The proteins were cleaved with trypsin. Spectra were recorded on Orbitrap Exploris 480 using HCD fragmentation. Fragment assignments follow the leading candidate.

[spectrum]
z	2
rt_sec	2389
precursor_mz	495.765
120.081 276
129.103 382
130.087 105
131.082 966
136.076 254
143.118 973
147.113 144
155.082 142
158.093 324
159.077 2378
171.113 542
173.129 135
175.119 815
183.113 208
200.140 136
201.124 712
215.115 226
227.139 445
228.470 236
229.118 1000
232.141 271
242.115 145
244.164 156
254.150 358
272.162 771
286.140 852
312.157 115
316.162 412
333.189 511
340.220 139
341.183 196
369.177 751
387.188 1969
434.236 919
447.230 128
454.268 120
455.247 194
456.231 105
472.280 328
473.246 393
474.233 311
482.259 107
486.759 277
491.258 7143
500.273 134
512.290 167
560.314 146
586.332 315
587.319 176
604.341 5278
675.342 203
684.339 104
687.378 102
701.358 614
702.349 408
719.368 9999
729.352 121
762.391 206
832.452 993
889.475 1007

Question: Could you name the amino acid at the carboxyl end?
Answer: Arginine (R)

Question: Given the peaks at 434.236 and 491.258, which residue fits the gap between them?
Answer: Observed 57.022, residue mass 57.021, matched to glycine (G).

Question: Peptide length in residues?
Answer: Peptide length = 10 residues.

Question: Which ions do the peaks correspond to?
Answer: 719.368 y_7 | 491.258 y_5 | 604.341 y_6 | 159.077 b_2 | 387.188 b_4 | 889.475 y_9 | 229.118 internal ID | 832.452 y_8 | 143.118 internal GI-CO | 131.082 a_2 | 434.236 y_4 | 286.140 internal GID | 175.119 y_1 | 272.162 b_3 | 369.177 b_4-H2O | 201.124 internal ID-CO | 701.358 y_7-H2O | 171.113 internal GI | 333.189 y_3 | 316.162 y_3-NH3 | 702.349 y_7-NH3 | 473.246 y_5-H2O | 254.150 b_3-H2O | 472.280 a_5 | 158.093 y_1-NH3 | 586.332 y_6-H2O | 474.233 y_5-NH3 | 486.759 p-H2O 2+ | 232.141 y_2 | 215.115 y_2-NH3 | 587.319 y_6-NH3 | 244.164 a_3 | 500.273 b_5 | 482.259 b_5-H2O

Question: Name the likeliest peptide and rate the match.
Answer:
1) TGIDLGTTGR (prob. 99%)

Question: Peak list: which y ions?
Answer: y1, y2, y3, y4, y5, y6, y7, y8 and y9.